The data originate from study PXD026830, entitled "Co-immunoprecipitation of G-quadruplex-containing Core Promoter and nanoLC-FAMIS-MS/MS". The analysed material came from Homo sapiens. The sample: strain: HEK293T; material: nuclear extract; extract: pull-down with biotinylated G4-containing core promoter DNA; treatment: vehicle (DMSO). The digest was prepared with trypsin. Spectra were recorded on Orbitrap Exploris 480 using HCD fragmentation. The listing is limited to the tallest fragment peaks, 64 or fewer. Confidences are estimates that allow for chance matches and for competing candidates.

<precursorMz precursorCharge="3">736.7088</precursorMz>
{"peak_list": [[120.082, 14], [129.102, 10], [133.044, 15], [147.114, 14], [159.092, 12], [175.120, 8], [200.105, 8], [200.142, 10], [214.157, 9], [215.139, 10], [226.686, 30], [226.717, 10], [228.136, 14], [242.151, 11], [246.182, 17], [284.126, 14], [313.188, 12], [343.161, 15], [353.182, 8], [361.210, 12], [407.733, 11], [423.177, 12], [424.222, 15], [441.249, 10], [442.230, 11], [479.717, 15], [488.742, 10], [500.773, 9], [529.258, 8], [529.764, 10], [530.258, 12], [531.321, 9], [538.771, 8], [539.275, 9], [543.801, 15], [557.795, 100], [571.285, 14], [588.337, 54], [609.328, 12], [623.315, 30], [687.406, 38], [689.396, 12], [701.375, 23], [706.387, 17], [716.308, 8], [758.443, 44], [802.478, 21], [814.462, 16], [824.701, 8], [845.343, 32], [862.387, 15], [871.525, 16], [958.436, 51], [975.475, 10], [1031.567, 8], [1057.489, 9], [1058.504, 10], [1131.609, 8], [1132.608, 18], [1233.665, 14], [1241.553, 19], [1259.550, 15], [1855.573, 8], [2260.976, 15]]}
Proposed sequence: QLAQFC[+57.0215]NITTC[+57.0215]LAVGGLDVK (0.99)
Theoretical neutral mass: 2207.1079 Da | Error: -1.5 ppm | Protein match: Probable ATP-dependent RNA helicase DDX27 (DDX27, Q96GQ7) | Position in protein: 280-299 | Neutral mass: 2207.105 Da
Annotated peaks:
ion	m/z
Imm-F	120.082
y1-H2O	129.102
Imm-C(cam)	133.044
y1	147.114
int(AQ)	200.105
int(NI-CO)	200.142
a2	214.157
int(IT)	215.139
int(NI)	228.136
b2	242.151
y2	246.182
b3	313.188
int(GGLD)	343.161
y3	361.210
b4-NH3	424.222
b4	441.249
y5	531.321
b5-NH3	571.285
y6	588.337
y7	687.406
y8	758.443
b7	862.387
y9	871.525
b8	975.475
y10	1031.567
b9-H2O	1058.504
y11	1132.608
y12	1233.665